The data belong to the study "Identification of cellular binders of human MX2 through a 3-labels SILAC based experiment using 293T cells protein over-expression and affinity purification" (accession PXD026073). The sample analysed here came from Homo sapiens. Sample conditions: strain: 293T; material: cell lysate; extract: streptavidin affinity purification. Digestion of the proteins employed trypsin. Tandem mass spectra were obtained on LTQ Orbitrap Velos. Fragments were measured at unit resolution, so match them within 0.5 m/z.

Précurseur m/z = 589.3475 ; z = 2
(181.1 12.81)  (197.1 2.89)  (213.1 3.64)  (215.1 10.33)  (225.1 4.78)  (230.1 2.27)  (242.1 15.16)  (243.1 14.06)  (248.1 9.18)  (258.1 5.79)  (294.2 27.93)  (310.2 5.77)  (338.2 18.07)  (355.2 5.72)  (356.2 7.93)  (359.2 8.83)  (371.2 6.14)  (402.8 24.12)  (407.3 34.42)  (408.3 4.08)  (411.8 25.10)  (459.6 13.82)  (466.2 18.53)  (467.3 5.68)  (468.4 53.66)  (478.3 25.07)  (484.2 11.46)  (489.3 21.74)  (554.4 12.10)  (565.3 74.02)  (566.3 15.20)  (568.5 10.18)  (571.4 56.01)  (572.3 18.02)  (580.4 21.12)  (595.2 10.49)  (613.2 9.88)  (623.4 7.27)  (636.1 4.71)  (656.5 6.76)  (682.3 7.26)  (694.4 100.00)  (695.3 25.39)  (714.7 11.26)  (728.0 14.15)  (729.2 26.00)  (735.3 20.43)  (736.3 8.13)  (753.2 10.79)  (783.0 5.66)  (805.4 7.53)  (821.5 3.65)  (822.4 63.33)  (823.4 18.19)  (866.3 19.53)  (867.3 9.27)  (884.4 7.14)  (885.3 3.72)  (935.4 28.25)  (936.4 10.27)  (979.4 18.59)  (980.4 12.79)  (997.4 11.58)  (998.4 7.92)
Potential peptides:
  ELLQESALIR[+6.0201] [0.99]
Modified residues: a heavy SILAC label on R10; Elemental formula: C45[13C]6H90N14O17; Theoretical neutral mass: 1176.6810 Da; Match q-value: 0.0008; From protein: Heat shock protein 75 kDa, mitochondrial (TRAP1, Q12931); Residues whose order the peaks leave open: E1-L2
Fragment matches: 694.4 (y6), 565.3 (y5), 822.4 (y7), 468.4 (y8^2), 407.3 (y3), 935.4 (y8), 294.2 (y2), 695.3 (y6 iso1), 411.8 (y7^2), 478.3 (y4), 580.4 (precursor-H2O^2), 466.2 (b4-H2O), 823.4 (y7 iso1), 338.2 (b3-H2O), 566.3 (y5 iso1), 243.1 (b2), 181.1 (y1), 997.4 (b9), 484.2 (b4), 595.2 (b5-H2O), 215.1 (a2), 936.4 (y8 iso1), 613.2 (b5), 356.2 (b3), 998.4 (b9 iso1), 805.4 (y7-NH3), 682.3 (b6-H2O), 884.4 (b8), 225.1 (b2-H2O), 408.3 (y3 iso1), 885.3 (b8 iso1)